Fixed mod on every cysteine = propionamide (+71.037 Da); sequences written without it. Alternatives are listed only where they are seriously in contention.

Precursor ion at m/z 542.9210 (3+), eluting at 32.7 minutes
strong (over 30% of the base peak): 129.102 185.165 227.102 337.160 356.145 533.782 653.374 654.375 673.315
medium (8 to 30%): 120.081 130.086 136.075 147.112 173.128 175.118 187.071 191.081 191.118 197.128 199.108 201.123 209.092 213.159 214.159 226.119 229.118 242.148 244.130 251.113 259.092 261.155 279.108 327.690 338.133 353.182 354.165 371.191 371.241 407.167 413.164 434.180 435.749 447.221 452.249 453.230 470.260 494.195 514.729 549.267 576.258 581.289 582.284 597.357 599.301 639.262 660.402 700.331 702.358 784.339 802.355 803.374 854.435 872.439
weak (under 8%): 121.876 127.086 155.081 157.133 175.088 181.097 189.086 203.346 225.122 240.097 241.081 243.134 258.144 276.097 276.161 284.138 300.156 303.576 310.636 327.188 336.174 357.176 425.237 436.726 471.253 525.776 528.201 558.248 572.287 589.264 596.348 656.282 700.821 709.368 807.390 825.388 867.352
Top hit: QLEVEPEEPEGENK (very high)
Modifications: none
Elemental formula: C68H107N17O29
Precursor mass error: -0.5 ppm
Cleavages seen: 10 of 13
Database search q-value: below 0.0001
Source protein: Lon protease homolog, mitochondrial (LONP1, Q59HJ6)
Organism: Bos taurus
Order not shown by the fragments: Q1-L2, P6-E7, G11-E12
Peak identities: 129.102 y1-H2O; 130.086 y1-NH3; 147.112 y1; 225.122 b2-NH3; 242.148 b2; 244.130 y2-NH3; 261.155 y2; 337.160 y6^2; 338.133 internal EPE-H2O; 353.182 b3-H2O; 354.165 b3-NH3; 356.145 internal EPE; 371.191 b3; 413.164 internal EPEG; 447.221 y4; 452.249 b4-H2O; 453.230 b4-NH3; 470.260 b4; 514.729 y9^2; 558.248 y5-H2O; 576.258 y5; 581.289 b5-H2O; 599.301 b5; 639.262 internal PEEPEG; 656.282 y6-NH3; 673.315 y6; 784.339 y7-H2O; 802.355 y7; 807.390 b7-H2O; 825.388 b7

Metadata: The sample derives from Bos taurus. Sample conditions: strain: German Holstein; material: kidney cortex and medulla; medium: total mixed ration, 15% crude protein. Enzyme: trypsin. Instrument | Q Exactive HF.